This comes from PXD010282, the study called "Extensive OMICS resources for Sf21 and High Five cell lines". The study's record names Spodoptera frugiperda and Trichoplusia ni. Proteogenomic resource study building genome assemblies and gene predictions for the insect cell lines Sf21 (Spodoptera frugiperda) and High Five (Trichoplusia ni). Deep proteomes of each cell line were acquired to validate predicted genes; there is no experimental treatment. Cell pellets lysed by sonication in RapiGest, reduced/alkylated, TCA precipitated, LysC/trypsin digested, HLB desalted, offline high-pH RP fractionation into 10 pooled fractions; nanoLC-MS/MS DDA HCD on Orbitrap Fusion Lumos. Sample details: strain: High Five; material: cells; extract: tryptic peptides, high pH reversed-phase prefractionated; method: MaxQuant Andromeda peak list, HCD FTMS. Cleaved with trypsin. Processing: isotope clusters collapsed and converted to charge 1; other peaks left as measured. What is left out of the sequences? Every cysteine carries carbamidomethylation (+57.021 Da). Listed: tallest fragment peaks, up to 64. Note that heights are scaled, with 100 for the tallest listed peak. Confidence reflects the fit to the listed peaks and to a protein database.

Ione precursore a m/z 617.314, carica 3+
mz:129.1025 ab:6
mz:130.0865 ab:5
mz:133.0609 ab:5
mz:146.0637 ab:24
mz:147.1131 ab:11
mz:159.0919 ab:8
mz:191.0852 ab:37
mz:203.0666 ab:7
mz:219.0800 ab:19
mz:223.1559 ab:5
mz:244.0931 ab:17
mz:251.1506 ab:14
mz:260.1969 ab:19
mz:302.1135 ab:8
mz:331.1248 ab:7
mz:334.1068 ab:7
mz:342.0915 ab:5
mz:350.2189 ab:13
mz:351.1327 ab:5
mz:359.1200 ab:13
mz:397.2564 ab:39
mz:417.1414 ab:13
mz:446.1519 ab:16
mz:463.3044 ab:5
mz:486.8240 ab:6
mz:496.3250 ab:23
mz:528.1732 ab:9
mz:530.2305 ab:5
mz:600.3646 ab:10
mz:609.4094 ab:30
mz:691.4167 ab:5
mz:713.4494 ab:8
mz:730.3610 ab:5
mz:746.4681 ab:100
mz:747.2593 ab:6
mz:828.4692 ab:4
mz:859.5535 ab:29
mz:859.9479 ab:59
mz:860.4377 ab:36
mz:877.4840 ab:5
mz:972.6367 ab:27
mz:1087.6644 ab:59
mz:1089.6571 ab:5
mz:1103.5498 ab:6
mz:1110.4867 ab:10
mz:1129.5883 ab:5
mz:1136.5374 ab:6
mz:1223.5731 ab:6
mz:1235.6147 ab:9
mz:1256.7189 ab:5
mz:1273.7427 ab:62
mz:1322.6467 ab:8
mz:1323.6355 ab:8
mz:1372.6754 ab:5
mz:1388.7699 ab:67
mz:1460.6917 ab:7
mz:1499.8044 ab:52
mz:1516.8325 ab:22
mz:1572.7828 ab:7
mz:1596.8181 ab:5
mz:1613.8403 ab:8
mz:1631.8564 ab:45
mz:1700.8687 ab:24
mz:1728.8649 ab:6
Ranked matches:
  MSDQDWDLIHLVHLK, 0.99
Theoretical neutral mass: 1848.9193 Da | Explained intensity: 80% | Cleavages seen: 14 of 14 | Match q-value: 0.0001 | Stretches of unproven order: none
Fragment assignments: 129.1025 y1-H2O | 130.0865 y1-NH3 | 147.1131 y1 | 159.0919 immonium W | 191.0852 a2 | 203.0666 int. SD | 219.0800 b2 | 223.1559 int. IH-CO | 244.0931 int. DQ | 251.1506 int. IH | 260.1969 y2 | 302.1135 int. DW | 331.1248 int. SDQ | 334.1068 b3 | 350.2189 int. HLV | 359.1200 int. DQD | 397.2564 y3 | 417.1414 int. DWD | 446.1519 int. SDQD | 463.3044 int. IHLV | 486.8240 y8 2+ | 496.3250 y4 | 609.4094 y5 | 746.4681 y6 | 859.5535 y7 | 859.9479 y14 2+ | 972.6367 y8 | 1087.6644 y9 | 1256.7189 y10-NH3 | 1273.7427 y10 | 1388.7699 y11 | 1499.8044 y12-NH3 | 1516.8325 y12 | 1613.8403 y13-H2O | 1631.8564 y13 | 1700.8687 y14-H2O